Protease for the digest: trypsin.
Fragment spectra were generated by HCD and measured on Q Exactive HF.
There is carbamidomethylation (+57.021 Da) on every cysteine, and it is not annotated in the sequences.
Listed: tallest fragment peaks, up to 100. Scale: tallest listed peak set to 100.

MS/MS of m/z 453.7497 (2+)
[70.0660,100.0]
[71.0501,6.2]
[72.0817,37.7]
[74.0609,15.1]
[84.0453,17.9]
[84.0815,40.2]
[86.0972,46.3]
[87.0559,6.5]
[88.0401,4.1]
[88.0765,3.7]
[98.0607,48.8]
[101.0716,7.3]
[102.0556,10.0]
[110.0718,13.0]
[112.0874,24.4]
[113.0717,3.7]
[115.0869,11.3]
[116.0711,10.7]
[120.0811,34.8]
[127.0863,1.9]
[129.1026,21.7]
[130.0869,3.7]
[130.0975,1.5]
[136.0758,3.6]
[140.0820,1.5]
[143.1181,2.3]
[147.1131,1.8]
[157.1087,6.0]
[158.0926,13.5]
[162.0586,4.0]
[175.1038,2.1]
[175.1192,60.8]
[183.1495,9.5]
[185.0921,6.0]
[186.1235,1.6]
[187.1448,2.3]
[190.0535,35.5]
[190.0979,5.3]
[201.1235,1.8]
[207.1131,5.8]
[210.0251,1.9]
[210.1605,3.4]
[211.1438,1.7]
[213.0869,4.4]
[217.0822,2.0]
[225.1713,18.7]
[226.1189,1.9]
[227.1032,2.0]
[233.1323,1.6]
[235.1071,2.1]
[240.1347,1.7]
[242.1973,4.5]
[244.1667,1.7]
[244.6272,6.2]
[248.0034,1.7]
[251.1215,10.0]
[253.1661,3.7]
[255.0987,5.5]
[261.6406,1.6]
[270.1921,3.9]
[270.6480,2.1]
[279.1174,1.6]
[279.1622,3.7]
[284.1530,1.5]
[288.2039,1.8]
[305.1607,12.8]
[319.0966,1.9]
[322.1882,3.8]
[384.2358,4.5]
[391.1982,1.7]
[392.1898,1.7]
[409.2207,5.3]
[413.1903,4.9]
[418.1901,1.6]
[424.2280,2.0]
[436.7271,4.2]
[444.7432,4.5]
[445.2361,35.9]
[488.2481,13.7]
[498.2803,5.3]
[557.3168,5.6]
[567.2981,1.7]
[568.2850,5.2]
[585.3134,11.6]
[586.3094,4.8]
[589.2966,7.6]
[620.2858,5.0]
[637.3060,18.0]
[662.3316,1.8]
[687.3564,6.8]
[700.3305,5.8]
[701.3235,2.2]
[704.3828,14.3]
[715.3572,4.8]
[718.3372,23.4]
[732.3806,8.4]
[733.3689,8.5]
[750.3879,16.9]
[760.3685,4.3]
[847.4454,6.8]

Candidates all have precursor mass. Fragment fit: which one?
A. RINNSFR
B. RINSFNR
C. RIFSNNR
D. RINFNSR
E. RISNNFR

A
How many b and y ions match? 10 for A, 6 for B, 5 for C, 6 for D and 7 for E.

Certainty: confident, 99%
What each peak is:
175.1192 → y1
322.1882 → y2
409.2207 → y3
637.3060 → y5
750.3879 → y6
270.1921 → b2
384.2358 → b3
498.2803 → b4
585.3134 → b5
732.3806 → b6
157.1087 → y1-H2O
158.0926 → y1-NH3
305.1607 → y2-NH3
392.1898 → y3-NH3
620.2858 → y5-NH3
733.3689 → y6-NH3
253.1661 → b2-NH3
567.2981 → b5-H2O
568.2850 → b5-NH3
284.1530 → b5-H2O++
715.3572 → b6-NH3
242.1973 → a2
557.3168 → a5
704.3828 → a6
444.7432 → p-H2O++
445.2361 → p-NH3++
86.0972 → immonium L/I
87.0559 → immonium N
112.0874 → immonium R-NH3
120.0811 → immonium F